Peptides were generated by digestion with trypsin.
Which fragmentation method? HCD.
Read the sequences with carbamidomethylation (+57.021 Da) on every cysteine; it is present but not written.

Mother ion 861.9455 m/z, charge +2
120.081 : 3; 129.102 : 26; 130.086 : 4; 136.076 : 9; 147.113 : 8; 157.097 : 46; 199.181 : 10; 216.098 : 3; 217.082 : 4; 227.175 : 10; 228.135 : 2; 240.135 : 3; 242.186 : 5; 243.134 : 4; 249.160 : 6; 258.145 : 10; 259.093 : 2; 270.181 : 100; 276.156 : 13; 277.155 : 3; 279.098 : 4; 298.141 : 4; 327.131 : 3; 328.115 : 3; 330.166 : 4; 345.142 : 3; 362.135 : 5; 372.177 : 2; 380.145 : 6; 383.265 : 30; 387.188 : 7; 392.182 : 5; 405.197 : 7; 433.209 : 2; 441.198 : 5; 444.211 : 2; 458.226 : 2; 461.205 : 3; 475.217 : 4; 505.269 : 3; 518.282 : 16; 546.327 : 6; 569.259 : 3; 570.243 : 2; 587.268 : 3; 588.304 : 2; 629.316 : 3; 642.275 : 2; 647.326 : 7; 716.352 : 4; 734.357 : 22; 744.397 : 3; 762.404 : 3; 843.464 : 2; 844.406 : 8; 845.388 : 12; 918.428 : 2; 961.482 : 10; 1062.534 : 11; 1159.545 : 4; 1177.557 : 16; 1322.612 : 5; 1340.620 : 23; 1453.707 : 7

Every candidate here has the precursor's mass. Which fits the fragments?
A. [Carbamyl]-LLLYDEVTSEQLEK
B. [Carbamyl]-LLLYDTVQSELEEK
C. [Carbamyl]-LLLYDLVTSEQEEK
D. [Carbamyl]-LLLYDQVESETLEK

Chosen: B ([Carbamyl]-LLLYDTVQSELEEK).

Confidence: very strong
Fragment annotation: 129.102 [a1]; 130.086 [y1-NH3]; 136.076 [imm. Y]; 147.113 [y1]; 157.097 [b1]; 199.181 [internal-LL-CO]; 216.098 [internal-QS]; 217.082 [internal-DT]; 227.175 [internal-LL]; 228.135 [internal-VQ]; 242.186 [a2]; 243.134 [internal-EL]; 249.160 [internal-LY-CO]; 258.145 [y2-H2O]; 259.093 [internal-EE]; 270.181 [b2]; 276.156 [y2]; 277.155 [internal-LY]; 279.098 [internal-YD]; 327.131 [internal-QSE-H2O]; 330.166 [internal-SEL]; 345.142 [internal-QSE]; 362.135 [internal-YDT-H2O]; 372.177 [internal-ELE]; 380.145 [internal-YDT]; 383.265 [b3]; 387.188 [y3-H2O]; 392.182 [internal-LYD]; 405.197 [y3]; 444.211 [internal-DTVQ]; 458.226 [internal-QSEL]; 505.269 [internal-LLYD]; 518.282 [y4]; 546.327 [b4]; 629.316 [y5-H2O]; 647.326 [y5]; 716.352 [y6-H2O]; 734.357 [y6]; 744.397 [b6-H2O]; 762.404 [b6]; 843.464 [b7-H2O]; 844.406 [y7-H2O]; 845.388 [y7-NH3]; 961.482 [y8]; 1062.534 [y9]; 1159.545 [y10-H2O]; 1177.557 [y10]; 1322.612 [y11-H2O]; 1340.620 [y11]; 1453.707 [y12]